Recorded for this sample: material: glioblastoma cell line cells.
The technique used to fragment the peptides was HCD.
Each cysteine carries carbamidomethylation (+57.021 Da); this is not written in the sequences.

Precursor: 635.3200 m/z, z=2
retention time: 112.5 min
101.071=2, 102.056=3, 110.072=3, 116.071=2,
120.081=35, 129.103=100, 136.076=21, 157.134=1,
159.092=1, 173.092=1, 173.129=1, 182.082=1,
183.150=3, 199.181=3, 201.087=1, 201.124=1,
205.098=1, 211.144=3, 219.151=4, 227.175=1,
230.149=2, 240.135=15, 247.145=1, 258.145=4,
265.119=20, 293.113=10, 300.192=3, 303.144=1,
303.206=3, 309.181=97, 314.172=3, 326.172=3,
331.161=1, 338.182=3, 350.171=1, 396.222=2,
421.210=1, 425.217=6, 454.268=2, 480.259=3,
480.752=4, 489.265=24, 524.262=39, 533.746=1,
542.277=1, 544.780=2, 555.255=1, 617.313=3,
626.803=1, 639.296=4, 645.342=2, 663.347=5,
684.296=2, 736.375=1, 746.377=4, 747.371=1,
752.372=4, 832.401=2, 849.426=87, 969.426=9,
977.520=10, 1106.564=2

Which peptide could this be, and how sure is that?
YEKPLDYRW
P(correct): 0.99
Not ruled out: n/a

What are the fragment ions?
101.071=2 ?, 102.056=3 imm E, 110.072=3 ?, 116.071=2 ?,
120.081=35 ?, 129.103=100 ?, 136.076=21 imm Y, 157.134=1 ?,
159.092=1 imm W, 173.092=1 ?, 173.129=1 ?, 182.082=1 ?,
183.150=3 internal PL-CO, 199.181=3 ?, 201.087=1 ?, 201.124=1 ?,
205.098=1 y1, 211.144=3 internal PL, 219.151=4 ?, 227.175=1 ?,
230.149=2 internal EK-CO, 240.135=15 internal EK-H2O, 247.145=1 ?, 258.145=4 internal EK,
265.119=20 a2, 293.113=10 b2, 300.192=3 ?, 303.144=1 ?,
303.206=3 ?, 309.181=97 ?, 314.172=3 ?, 326.172=3 internal PLD,
331.161=1 ?, 338.182=3 ?, 350.171=1 ?, 396.222=2 ?,
421.210=1 b3, 425.217=6 y6²⁺, 454.268=2 internal KPLD, 480.259=3 y7-H2O²⁺,
480.752=4 y7-NH3²⁺, 489.265=24 y7²⁺, 524.262=39 y3, 533.746=1 ?,
542.277=1 ?, 544.780=2 y8-H2O²⁺, 555.255=1 ?, 617.313=3 ?,
626.803=1 precursor-NH3²⁺, 639.296=4 y4, 645.342=2 ?, 663.347=5 ?,
684.296=2 ?, 736.375=1 ?, 746.377=4 b6, 747.371=1 ?,
752.372=4 y5, 832.401=2 y6-NH3, 849.426=87 y6, 969.426=9 ?,
977.520=10 y7, 1106.564=2 y8

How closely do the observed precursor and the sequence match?
From the calculated m/z, 635.3168, an error of +5.1 ppm follows.

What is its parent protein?
E3 ubiquitin-protein ligase HECTD3 (HECTD3, Q5T447), residues 512 to 520.

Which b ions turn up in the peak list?
b2, b3 and b6.

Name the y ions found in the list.
y1, y3, y4, y5, y6, y7 and y8.